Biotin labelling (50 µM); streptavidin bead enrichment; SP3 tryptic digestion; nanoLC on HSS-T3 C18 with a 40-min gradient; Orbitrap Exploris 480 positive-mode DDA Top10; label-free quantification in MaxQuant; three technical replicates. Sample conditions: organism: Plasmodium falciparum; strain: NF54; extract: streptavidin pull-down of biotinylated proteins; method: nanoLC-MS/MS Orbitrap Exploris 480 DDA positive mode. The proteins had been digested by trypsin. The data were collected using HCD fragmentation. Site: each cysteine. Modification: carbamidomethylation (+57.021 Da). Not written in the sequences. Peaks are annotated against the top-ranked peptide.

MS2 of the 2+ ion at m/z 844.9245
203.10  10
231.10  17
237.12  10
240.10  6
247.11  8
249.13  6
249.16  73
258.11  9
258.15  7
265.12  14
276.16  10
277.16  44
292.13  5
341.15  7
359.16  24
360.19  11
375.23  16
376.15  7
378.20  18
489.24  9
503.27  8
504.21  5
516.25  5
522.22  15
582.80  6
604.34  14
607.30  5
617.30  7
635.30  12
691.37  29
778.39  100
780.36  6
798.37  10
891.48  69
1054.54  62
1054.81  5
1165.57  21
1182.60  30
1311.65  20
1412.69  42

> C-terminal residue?
It is lysine (K).

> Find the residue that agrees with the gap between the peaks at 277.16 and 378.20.
Here the gap is 101.04, a match for threonine (T) with its residue mass of 101.05.

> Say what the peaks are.
276.16 y2 +EK, 375.23 y3 +V, 604.34 y5 +TQ, 691.37 y6 +S, 778.39 y7 +S, 891.48 y8 +I, 1054.54 y9 +Y, 1182.60 y10 +Q, 1311.65 y11 +E, 1412.69 y12 +T, 277.16 b2 +IY, 378.20 b3 +T, 635.30 b5 +EQ, 798.37 b6 +Y, 258.15 y2-H2O, 1165.57 y10-NH3, 582.80 y10-H2O++, 360.19 b3-H2O, 489.24 b4-H2O, 617.30 b5-H2O, 780.36 b6-H2O, 249.16 a2, 203.10 internal-TE-CO, 231.10 internal-TE, 237.12 internal-YT-CO, 240.10 internal-EQ-H2O, 247.11 internal-YT-H2O, 258.11 internal-EQ, 265.12 internal-YT, 292.13 internal-QY, 341.15 internal-TEQ-H2O, 359.16 internal-TEQ, 522.22 internal-YTEQ

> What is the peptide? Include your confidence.
IYTEQYISSTQVEK
Posterior probability: 0.99
Alternative assignments: -

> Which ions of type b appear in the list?
b2, b3, b5 and b6.

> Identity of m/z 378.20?
What appears at m/z 378.20 is b3, namely the first 3 residues (IYT), charge 1+.

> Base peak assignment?
What appears at m/z 778.39 is y7, namely the last 7 residues (SSTQVEK), charge 1+.

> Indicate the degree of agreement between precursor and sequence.
The deviation from the calculated m/z of 844.9225 is +2.3 ppm.